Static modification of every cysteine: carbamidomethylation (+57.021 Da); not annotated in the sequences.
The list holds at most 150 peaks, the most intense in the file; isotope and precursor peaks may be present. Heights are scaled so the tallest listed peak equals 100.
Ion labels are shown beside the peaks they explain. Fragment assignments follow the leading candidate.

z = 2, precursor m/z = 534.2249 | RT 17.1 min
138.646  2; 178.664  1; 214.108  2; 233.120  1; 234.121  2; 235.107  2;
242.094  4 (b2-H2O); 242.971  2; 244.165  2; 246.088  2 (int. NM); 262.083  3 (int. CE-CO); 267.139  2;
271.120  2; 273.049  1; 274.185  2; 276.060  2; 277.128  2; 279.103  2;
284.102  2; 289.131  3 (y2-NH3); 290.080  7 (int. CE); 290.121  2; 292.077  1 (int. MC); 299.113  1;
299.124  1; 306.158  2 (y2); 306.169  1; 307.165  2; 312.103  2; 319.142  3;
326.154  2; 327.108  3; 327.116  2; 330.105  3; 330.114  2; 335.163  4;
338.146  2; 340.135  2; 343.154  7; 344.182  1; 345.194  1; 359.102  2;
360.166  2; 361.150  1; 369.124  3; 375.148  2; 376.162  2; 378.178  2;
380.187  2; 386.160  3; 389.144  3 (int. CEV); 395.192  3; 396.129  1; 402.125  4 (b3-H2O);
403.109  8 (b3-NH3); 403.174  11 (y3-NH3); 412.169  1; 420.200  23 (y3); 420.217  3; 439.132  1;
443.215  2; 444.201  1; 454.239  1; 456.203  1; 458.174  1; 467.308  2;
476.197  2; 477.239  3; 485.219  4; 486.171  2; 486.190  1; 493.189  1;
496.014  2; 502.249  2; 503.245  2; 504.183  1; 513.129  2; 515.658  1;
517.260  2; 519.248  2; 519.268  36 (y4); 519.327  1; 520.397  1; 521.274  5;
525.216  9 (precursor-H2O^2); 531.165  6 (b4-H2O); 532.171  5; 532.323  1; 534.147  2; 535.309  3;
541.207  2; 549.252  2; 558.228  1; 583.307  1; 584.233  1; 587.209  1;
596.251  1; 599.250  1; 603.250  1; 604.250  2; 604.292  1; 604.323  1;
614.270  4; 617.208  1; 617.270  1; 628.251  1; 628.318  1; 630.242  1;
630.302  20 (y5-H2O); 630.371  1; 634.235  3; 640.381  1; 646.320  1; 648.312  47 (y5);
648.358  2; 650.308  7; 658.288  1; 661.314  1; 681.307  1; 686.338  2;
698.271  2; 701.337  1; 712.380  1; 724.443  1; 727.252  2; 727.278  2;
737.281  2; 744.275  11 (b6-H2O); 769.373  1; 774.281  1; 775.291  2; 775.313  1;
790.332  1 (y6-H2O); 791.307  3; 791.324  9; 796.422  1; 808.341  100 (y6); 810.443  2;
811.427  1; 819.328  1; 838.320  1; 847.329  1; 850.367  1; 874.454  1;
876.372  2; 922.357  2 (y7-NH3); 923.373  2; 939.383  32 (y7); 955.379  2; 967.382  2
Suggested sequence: QMCEVNMR [99%]
Mods: only the fixed ones
Precursor error: -0.5 ppm
Order not fixed by the main ion series: M7-R8

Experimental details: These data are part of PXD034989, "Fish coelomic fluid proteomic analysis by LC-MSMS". Enzyme: trypsin. The instrument used was timsTOF Pro.